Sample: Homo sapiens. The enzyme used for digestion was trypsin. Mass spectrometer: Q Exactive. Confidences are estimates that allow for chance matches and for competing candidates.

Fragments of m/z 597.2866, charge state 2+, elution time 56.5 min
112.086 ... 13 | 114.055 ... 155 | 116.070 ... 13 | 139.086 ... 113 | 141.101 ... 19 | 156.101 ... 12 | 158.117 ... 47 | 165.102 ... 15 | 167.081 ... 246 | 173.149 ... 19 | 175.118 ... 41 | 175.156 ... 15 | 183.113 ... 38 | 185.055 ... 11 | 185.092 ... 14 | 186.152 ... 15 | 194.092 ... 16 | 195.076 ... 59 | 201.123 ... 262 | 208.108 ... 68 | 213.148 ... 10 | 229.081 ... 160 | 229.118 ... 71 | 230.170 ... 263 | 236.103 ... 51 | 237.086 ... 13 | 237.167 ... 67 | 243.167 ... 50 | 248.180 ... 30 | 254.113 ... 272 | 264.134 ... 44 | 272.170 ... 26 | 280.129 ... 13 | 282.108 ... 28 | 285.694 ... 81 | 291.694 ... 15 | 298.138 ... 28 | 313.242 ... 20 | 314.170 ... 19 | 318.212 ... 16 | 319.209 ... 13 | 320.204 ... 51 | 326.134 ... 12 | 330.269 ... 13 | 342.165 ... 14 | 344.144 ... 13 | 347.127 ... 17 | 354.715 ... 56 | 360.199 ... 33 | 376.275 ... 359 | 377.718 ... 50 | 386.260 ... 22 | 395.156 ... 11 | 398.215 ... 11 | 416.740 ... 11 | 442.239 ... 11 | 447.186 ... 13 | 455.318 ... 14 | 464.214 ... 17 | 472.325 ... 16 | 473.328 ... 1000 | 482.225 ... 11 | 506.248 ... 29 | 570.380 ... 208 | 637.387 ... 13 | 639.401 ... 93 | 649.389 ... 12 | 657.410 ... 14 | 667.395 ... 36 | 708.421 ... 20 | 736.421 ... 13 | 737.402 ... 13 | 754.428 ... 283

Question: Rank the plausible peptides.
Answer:
1) (+42.01)-ADLDS(+79.97)PPK(+229.16) - 99%

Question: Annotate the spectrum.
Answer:
- 114.055: b1
- 201.123: int(DL-CO)
- 229.081: b2
- 229.118: int(DL)
- 230.170: intact tag
- 314.170: a3
- 320.204: y4-H3PO4²⁺
- 342.165: b3
- 344.144: int(DLD)
- 376.275: y1
- 377.718: y5-H3PO4²⁺
- 455.318: y2-H2O
- 473.328: y2
- 570.380: y3
- 639.401: y4-H3PO4
- 754.428: y5-H3PO4

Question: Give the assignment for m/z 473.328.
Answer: m/z 473.328: y2, the last 2 residues (PK), charge 1+.

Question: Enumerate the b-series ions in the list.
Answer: b1, b2 and b3.

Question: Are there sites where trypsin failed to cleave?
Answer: None were missed.

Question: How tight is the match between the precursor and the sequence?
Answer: Theoretical m/z 597.2863; mass error +0.6 ppm.